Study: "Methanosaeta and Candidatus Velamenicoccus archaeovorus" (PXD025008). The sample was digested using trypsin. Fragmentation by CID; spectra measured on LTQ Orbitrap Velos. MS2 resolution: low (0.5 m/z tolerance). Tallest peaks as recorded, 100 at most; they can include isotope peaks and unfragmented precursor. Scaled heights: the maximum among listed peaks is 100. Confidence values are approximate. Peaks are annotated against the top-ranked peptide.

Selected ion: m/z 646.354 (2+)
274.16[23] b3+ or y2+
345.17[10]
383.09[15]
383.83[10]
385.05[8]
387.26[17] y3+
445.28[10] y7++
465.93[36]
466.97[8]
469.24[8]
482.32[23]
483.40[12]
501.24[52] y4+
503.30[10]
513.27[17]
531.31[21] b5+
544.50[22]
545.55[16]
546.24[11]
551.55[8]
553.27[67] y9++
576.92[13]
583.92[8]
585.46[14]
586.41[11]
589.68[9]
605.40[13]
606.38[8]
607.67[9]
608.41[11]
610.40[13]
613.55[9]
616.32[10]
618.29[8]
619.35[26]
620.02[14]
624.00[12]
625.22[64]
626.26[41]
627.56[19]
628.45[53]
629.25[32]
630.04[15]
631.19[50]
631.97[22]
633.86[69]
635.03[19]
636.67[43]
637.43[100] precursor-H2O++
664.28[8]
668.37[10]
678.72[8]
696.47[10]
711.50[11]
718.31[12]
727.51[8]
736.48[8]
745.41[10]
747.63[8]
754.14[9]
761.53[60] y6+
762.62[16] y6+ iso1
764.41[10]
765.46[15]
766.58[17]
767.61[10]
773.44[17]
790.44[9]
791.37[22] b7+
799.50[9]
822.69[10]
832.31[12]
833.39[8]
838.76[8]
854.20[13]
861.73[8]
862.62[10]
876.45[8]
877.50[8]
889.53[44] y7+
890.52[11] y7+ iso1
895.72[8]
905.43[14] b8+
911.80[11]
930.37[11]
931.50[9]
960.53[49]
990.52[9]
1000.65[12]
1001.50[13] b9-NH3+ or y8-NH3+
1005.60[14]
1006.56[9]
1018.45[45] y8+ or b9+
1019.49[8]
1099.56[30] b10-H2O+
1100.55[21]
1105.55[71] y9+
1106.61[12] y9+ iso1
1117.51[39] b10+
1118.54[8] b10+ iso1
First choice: SVSEQIFNLVR
Confidence: near certain
Calculated mass: 1290.6932 Da | Share of listed intensity explained: 35% | Bonds covered: 6 of 10